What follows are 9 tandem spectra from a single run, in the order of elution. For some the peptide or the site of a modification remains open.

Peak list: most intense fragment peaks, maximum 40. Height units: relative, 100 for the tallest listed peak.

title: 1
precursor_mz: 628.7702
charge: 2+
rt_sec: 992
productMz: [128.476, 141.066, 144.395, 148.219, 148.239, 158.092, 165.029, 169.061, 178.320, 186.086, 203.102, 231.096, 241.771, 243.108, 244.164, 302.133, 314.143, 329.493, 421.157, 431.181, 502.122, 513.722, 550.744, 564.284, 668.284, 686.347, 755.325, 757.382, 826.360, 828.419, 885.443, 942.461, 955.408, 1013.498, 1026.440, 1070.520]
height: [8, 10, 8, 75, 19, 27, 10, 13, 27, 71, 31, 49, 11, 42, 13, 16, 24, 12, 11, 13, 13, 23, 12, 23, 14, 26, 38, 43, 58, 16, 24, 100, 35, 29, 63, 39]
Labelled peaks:
m/z 668.28: y5
m/z 755.33: y6 +S
m/z 826.36: y7 +A
m/z 955.41: y8 +E
m/z 1026.44: y9 +A
m/z 513.72: y9 2+
m/z 231.10: b2 +TE
m/z 302.13: b3 +A
m/z 431.18: b4 +E
m/z 158.09: y1-NH3
m/z 203.10: a2
Matches:
1) TEAEASAC[Nethylmaleimide]GHR - very likely
Modifications: N-ethylmaleimide on C8
Theoretical neutral mass: 1255.5251 Da
Intensity explained: 35%
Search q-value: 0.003

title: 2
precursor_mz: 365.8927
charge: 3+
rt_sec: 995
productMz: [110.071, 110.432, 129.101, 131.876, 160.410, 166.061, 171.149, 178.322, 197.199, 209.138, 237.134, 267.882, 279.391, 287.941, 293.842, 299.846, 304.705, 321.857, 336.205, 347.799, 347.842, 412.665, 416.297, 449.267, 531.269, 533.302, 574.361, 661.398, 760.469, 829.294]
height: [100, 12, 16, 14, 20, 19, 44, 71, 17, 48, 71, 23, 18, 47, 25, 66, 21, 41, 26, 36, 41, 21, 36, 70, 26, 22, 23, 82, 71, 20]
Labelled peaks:
m/z 416.30: y3 +IRK
m/z 574.36: y5 +GT
m/z 661.40: y6 +S
m/z 760.47: y7 +V
m/z 449.27: y8 2+ +H
m/z 299.85: y8 3+
m/z 336.21: b3 +VVH
m/z 129.10: y1-H2O
m/z 171.15: a2
m/z 110.07: imm H
Matches:
1) VVHVSGTIRK - very likely
Modifications: none
Theoretical neutral mass: 1094.6560 Da
Intensity explained: 47%
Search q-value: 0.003

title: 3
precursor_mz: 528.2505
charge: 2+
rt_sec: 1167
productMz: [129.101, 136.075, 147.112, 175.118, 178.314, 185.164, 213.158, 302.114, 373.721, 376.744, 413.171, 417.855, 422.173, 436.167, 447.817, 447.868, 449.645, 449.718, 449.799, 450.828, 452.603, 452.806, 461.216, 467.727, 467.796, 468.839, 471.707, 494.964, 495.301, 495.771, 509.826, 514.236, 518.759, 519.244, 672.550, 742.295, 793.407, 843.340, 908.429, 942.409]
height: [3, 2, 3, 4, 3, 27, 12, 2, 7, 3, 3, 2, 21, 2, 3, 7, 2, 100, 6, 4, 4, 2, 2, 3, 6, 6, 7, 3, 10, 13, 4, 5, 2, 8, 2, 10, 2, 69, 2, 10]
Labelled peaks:
m/z 175.12: y1 +R
m/z 514.24: y4 +SHD
m/z 742.30: y5 +C[Nethylmaleimide]
m/z 843.34: y6 +T
m/z 422.17: y6 2+
m/z 942.41: y7 +V
m/z 471.71: y7 2+
m/z 213.16: b2 +IV
m/z 413.17: y6-H2O 2+
m/z 185.16: a2
m/z 519.24: parent-H2O 2+
Matches:
1) IVTC[Nethylmaleimide]SHDR - very likely
Modifications: N-ethylmaleimide on C4
Theoretical neutral mass: 1054.4866 Da
Intensity explained: 46%
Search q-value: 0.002

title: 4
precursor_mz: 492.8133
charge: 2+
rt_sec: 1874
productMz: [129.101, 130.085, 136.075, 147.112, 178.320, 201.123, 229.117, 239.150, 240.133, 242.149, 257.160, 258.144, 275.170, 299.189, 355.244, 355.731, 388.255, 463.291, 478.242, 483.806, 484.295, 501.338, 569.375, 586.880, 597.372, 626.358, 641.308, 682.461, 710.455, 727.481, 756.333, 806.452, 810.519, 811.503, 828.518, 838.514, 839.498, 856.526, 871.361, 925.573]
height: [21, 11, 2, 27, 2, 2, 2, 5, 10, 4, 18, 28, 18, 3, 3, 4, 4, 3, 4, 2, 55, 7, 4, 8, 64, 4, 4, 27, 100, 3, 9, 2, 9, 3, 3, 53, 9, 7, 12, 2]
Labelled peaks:
m/z 147.11: y1 +K
m/z 275.17: y2 +Q
m/z 388.26: y3 +I
m/z 501.34: y4 +L
m/z 828.52: y7 +VVE
m/z 355.24: b3 +RVV
m/z 597.37: b5 +EL
m/z 299.19: b5 2+
m/z 710.46: b6 +I
m/z 355.73: b6 2+
m/z 838.51: b7 +Q
m/z 129.10: y1-H2O
m/z 130.09: y1-NH3
m/z 257.16: y2-H2O
m/z 258.14: y2-NH3
m/z 239.15: b2-NH3
m/z 569.38: a5
m/z 682.46: a6
m/z 810.52: a7
m/z 483.81: parent-H2O 2+
m/z 242.15: IQ internal
Matches:
1) RVVELIQK - very likely
Modifications: none
Theoretical neutral mass: 983.6128 Da
Intensity explained: 74%
Probable second peptide in the scan: IDDYAMTR [z=2] - b2 229.12, y4 478.24, y5 641.31, y6 756.33, y7 871.36

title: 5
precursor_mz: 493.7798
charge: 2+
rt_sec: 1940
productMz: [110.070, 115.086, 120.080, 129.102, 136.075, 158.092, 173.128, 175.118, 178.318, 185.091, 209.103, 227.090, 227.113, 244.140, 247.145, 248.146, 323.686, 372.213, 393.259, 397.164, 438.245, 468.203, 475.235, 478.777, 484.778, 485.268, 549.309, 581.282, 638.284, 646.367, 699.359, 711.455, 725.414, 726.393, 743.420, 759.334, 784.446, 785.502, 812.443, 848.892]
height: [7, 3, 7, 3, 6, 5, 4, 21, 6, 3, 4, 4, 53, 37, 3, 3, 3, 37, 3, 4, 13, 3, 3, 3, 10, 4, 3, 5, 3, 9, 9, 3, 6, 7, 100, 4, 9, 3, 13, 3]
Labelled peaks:
m/z 175.12: y1 +R
m/z 549.31: y5
m/z 646.37: y6 +P
m/z 323.69: y6 2+
m/z 743.42: y7 +P
m/z 372.21: y7 2+
m/z 244.14: b2 +SR
m/z 438.25: b4 +PP
m/z 699.36: b7 +GFG
m/z 812.44: b8 +L
m/z 158.09: y1-NH3
m/z 726.39: y7-NH3
m/z 227.11: b2-NH3
m/z 784.45: a8
m/z 484.78: parent-H2O 2+
m/z 485.27: parent-NH3 2+
m/z 120.08: imm F
Matches:
1) SRPPGFGLR - likely

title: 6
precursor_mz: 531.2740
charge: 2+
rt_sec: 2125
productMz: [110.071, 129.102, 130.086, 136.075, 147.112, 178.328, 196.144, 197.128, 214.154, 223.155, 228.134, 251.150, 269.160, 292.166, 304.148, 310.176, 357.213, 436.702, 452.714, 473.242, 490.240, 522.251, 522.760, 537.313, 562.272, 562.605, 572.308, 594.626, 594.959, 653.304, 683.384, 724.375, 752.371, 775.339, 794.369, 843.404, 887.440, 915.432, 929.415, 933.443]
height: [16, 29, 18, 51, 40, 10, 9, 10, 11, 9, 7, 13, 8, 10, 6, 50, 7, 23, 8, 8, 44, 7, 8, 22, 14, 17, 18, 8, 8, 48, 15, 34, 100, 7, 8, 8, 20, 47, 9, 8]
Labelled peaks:
m/z 147.11: y1 +K
m/z 310.18: y2 +Y
m/z 572.31: y4 +YV
m/z 490.24: b4
m/z 653.30: b5 +Y
m/z 752.37: b6 +V
m/z 915.43: b7 +Y
m/z 129.10: y1-H2O
m/z 130.09: y1-NH3
m/z 292.17: y2-H2O
m/z 724.38: a6
m/z 887.44: a7
m/z 522.76: parent-NH3 2+
m/z 136.08: imm Y
Matches:
1) RAFDYVYK - likely

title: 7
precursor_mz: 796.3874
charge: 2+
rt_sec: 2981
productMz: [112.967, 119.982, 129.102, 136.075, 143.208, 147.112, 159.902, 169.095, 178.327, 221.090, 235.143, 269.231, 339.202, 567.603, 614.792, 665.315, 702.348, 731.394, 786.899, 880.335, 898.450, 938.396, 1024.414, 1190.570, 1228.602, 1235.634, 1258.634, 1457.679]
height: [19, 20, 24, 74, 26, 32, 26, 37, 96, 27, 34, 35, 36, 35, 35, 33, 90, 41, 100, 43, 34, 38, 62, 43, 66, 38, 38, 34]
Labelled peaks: none made
Matches: no peptide assigned

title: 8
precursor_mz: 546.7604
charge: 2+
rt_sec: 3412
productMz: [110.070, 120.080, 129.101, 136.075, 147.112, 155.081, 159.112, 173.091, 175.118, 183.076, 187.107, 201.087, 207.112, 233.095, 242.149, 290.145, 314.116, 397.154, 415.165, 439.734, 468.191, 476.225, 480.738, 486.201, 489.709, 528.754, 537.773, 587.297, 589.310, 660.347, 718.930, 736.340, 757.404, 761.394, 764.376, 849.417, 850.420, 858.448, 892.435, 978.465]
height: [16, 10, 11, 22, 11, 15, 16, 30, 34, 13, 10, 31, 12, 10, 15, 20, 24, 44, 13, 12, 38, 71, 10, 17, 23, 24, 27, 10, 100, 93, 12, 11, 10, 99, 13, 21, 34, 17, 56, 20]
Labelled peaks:
m/z 175.12: y1 +R
m/z 290.15: y2 +D
m/z 476.23: y3 +W
m/z 589.31: y4 +L
m/z 660.35: y5 +A
m/z 761.39: y6 +T
m/z 892.44: y7 +M
m/z 201.09: b2 +EA
m/z 183.08: b2-H2O
m/z 314.12: b3-H2O
m/z 415.17: b4-H2O
m/z 486.20: b5-H2O
m/z 173.09: a2
m/z 233.10: MT internal
Matches:
1) EAMTALWDR - near certain
Modifications: none
Theoretical neutral mass: 1091.5070 Da
Intensity explained: 57%
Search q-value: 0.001

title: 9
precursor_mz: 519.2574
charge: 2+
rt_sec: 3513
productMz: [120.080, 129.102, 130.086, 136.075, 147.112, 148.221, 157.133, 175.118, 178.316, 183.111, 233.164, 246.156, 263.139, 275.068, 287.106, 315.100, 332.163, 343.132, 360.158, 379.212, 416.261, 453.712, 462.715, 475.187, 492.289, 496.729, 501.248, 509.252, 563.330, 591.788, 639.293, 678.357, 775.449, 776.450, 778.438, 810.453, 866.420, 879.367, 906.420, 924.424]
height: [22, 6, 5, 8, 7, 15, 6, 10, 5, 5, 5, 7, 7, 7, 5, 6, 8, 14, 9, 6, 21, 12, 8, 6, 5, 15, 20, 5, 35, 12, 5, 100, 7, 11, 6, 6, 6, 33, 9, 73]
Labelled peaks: none made
Matches: unknown

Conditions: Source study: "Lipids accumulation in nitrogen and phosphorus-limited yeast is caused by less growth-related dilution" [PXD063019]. The study covers Yarrowia lipolytica and Rhodotorula toruloides. The sample: strain: IFO0880; material: cells; method: label-free data-dependent acquisition, Orbitrap Fusion Lumos. Proteolysis: trypsin. The fragments were produced by HCD.